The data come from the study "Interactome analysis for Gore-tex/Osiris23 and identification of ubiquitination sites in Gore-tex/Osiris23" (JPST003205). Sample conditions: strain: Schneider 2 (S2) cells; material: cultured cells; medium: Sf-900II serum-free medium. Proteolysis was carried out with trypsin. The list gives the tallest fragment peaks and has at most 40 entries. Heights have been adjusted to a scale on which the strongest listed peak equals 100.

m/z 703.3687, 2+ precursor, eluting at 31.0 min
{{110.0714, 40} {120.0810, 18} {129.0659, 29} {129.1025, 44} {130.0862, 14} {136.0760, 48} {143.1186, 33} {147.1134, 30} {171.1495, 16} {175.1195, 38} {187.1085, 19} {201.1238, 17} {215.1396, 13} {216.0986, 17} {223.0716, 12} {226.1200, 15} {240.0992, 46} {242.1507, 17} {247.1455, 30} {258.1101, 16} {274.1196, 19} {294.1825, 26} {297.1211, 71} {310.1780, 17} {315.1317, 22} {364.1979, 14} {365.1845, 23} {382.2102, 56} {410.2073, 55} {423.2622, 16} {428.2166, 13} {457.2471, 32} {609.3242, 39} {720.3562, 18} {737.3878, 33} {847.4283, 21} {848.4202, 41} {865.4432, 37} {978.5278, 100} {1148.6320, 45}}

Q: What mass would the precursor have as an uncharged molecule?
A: The expression (m/z − 1.00728) × 2 evaluates to 1404.723 Da.

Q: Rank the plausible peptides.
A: EQGILQQGELYK
Conf.: confident

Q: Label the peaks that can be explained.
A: y8 = 978.5278; b3-H2O = 297.1211; b4-H2O = 410.2073; imm(Y) = 136.0760; b2-H2O = 240.0992; y10 = 1148.6320; y1-H2O = 129.1025; y7-NH3 = 848.4202; y5 = 609.3242; y7 = 865.4432; y6 = 737.3878; y1 = 147.1134; b3 = 315.1317; y7-H2O = 847.4283; y6-NH3 = 720.3562; y2 = 310.1780; internal LQ = 242.1507; y3 = 423.2622; b2 = 258.1101; y1-NH3 = 130.0862; b4 = 428.2166